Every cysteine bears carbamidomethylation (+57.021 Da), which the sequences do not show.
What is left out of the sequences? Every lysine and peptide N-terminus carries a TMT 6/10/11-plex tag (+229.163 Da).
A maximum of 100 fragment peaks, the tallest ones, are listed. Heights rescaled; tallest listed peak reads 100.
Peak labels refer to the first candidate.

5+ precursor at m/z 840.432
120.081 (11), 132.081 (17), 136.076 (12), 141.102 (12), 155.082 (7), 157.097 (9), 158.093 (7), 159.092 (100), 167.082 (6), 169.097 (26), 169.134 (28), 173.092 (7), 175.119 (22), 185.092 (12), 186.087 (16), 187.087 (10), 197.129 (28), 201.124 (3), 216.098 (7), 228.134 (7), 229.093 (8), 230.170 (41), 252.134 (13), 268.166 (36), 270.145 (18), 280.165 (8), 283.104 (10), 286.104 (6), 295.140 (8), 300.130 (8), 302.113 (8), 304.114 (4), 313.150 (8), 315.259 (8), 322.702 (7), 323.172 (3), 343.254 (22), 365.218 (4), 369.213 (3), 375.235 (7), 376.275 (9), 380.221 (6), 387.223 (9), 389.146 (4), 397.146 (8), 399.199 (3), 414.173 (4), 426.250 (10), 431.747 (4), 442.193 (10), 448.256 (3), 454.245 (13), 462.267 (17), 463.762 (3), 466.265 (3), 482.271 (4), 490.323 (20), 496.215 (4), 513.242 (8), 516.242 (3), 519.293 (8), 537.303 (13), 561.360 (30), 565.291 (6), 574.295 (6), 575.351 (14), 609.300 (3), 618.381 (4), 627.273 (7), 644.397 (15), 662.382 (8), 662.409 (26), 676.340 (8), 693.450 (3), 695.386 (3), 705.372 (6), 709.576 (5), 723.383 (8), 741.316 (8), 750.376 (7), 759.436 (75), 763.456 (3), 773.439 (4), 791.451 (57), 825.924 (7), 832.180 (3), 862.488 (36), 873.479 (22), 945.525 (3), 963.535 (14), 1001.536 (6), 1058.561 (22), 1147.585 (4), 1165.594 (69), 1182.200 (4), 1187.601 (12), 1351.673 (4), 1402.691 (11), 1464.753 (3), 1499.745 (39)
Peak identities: {"175.119": "y(1)", "375.235": "y(3)", "462.267": "y(4)", "575.351": "y(5)", "662.382": "y(6)", "759.436": "y(7)", "380.221": "y(7)^2+", "873.479": "y(8)", "1001.536": "y(9)", "1058.561": "y(10)", "1187.601": "y(11)", "1402.691": "y(13)", "1499.745": "y(14)", "750.376": "y(14)^2+", "343.254": "b(1)", "490.323": "b(2)", "561.360": "b(3)", "662.409": "b(4)", "791.451": "b(5)", "862.488": "b(6)", "963.535": "b(7)", "1165.594": "b(9)", "1351.673": "b(10)", "1464.753": "b(11)", "158.093": "y(1)-17", "644.397": "b(4)-18", "773.439": "b(5)-18", "945.525": "b(7)-18", "1147.585": "b(9)-18", "315.259": "a(1)", "763.456": "a(5)", "141.102": "internal PA-28", "155.082": "internal AT-18", "157.097": "internal PS-28", "167.082": "internal PS-18", "169.097": "internal PA", "169.134": "internal VP-28", "173.092": "internal AT", "185.092": "internal PS", "186.087": "internal NA", "197.129": "internal VP", "201.124": "internal SL", "216.098": "internal SQ", "228.134": "internal LN", "229.093": "internal NN", "252.134": "internal PAT-18", "268.166": "internal VPA", "270.145": "internal PAT", "286.104": "internal TSD-18", "295.140": "internal PSQ-18", "300.130": "internal NAN", "302.113": "internal DW", "304.114": "internal TSD", "313.150": "internal PSQ", "369.213": "internal VPAT", "389.146": "internal SDW", "399.199": "internal ANNV", "414.173": "internal NANN", "442.193": "internal PSQE", "454.245": "internal PVAW", "466.265": "internal PATPV", "537.303": "internal PATPVA", "627.273": "internal PSQEGQ", "120.081": "Imm-F", "159.092": "Imm-W", "230.170": "tag ion"}
Best match: LFATEATSDWLNANNVPATPVAWPSQEGQNPSLSSIR
Probability correct: 90%
Calculated mass: 4197.0970 Da
Intensity explained: 83%
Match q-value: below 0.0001
Protein: Carbamoyl-phosphate synthase [ammonia], mitochondrial (Cps1, Q8C196)
Observed mass: 4197.124 Da

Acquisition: Sampled organism(s): Mus musculus. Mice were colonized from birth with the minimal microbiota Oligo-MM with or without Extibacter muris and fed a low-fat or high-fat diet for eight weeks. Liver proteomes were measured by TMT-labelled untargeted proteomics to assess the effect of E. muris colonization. Sample conditions: material: liver. Protease used: trypsin. Instrument | Q Exactive HF.